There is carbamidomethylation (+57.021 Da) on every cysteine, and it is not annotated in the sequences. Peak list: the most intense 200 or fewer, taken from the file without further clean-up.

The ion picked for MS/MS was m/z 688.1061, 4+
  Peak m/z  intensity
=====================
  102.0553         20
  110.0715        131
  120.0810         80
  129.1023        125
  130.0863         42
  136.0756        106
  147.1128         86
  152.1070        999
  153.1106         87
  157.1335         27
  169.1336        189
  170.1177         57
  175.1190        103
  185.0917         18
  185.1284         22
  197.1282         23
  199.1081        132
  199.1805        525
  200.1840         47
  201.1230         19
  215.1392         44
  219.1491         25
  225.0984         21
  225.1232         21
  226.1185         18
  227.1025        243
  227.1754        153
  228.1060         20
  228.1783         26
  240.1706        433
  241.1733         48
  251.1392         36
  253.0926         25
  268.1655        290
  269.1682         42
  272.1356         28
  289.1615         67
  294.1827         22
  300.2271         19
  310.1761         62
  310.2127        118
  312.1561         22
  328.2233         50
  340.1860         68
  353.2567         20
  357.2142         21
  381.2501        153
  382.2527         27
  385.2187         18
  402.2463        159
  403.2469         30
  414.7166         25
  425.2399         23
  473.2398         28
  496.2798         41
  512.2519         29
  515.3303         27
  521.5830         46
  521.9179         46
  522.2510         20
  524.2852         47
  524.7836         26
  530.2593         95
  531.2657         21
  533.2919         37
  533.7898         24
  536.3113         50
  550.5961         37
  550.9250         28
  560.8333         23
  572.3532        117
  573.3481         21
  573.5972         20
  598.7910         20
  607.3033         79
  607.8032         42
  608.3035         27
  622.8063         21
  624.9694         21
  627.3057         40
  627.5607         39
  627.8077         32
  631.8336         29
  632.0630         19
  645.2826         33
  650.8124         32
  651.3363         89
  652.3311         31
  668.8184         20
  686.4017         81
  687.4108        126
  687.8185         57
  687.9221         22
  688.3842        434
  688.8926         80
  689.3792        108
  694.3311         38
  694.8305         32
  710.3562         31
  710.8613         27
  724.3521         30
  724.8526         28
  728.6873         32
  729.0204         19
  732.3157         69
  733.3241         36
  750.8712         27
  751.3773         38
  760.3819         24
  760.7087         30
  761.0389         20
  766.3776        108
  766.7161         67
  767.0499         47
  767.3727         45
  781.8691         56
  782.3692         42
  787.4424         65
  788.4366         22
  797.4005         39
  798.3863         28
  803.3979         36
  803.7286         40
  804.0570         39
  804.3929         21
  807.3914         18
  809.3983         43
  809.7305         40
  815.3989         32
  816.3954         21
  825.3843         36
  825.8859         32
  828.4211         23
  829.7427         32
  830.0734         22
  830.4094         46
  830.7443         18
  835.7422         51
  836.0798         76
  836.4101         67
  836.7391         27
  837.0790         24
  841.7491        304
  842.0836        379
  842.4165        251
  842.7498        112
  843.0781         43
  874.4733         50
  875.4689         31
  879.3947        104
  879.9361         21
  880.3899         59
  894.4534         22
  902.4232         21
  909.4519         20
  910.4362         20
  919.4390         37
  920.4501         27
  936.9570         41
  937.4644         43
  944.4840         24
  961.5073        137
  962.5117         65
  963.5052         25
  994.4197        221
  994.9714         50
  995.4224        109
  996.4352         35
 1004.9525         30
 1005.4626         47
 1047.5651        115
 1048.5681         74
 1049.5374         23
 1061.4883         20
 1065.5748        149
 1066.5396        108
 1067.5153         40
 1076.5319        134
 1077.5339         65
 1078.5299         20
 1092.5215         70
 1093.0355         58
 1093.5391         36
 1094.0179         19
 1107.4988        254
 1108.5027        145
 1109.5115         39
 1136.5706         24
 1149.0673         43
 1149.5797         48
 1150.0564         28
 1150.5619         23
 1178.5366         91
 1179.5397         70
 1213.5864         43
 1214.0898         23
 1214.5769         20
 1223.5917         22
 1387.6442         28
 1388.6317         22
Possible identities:
- ILPELK[Crotonyl]DDKEISSHDSSTNGLINR, fairly confident, 95%
Mods: crotonylation on K6; Elemental formula: C117H193N33O43; Precursor mass error: +0.8 ppm; Matched intensity: 34%; Order taken from the database: K6-D7, D8-K9
Fragment assignments: 102.0553 (imm(E)), 110.0715 (imm(H)), 175.1190 (y1), 199.1805 (a2), 200.1840 (a2 iso1), 227.1754 (b2), 228.1783 (b2 iso1), 272.1356 (y2-NH3), 289.1615 (y2), 340.1860 (int(LPE)), 385.2187 (y3-NH3), 402.2463 (y3), 403.2469 (y3 iso1), 425.2399 (int(LK[Crotonyl]D)), 515.3303 (y4), 530.2593 (y10-NH3^2), 536.3113 (int(PELK[Crotonyl])), 572.3532 (y5), 598.7910 (y11-NH3^2), 607.3033 (y11^2), 607.8032 (y11^2 iso1), 608.3035 (y11^2 iso2), 624.9694 (y17^3), 650.8124 (y12^2), 651.3363 (int(PELK[Crotonyl]D)), 686.4017 (y6), 694.3311 (y13^2), 694.8305 (y13^2 iso1), 728.6873 (y19^3), 729.0204 (y19^3 iso1), 750.8712 (y14^2), 751.3773 (y14^2 iso1), 766.3776 (y20^3), 766.7161 (y20^3 iso1), 767.0499 (y20^3 iso2), 787.4424 (y7), 809.3983 (y21^3), 809.7305 (y21^3 iso1), 815.3989 (y15^2), 841.7491 (y22^3), 842.0836 (y22^3 iso1), 842.4165 (y22^3 iso2), 842.7498 (y22^3 iso3), 874.4733 (y8), 875.4689 (y8 iso1), 936.9570 (y17^2), 937.4644 (y17^2 iso1), 944.4840 (y9-NH3), 961.5073 (y9), 962.5117 (y9 iso1), 1076.5319 (y10), 1077.5339 (y10 iso1), 1078.5299 (y10 iso2), 1092.5215 (y19^2), 1149.0673 (y20^2), 1213.5864 (y11), 1387.6442 (y13)

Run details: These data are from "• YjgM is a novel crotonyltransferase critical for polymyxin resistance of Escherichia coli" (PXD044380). The sample was prepared from Escherichia coli. Digestion of the proteins employed trypsin. Acquired on Q Exactive with HCD.